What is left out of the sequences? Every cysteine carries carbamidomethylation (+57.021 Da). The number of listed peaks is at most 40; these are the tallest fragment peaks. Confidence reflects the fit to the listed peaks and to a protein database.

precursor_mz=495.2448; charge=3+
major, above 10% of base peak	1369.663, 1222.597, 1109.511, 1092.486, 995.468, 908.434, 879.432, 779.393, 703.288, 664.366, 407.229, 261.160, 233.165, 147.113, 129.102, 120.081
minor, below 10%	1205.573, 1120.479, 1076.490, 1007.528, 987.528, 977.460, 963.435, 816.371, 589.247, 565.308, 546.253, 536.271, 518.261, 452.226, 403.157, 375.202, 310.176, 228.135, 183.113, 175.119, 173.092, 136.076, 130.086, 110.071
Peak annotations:
120.081,imm F
136.076,imm Y
173.092,a2
175.119,y1
452.226,y3
565.308,y4
879.432,y8
1007.528,y9
Proposed sequence: AEEFKGDAALNYR (prob. 0.90)
PTMs: none | Molecular formula: C65H98N18O22 | Calculated mass: 1482.7103 Da | Order not shown by the fragments: A1-F4, G6-A9, N11-Y12

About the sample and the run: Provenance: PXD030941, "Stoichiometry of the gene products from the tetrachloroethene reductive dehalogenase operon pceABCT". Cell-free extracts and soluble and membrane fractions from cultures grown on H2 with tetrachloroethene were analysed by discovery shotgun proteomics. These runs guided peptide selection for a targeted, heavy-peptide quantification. Enzyme used for proteolysis: trypsin. MS used: Orbitrap Exploris 480.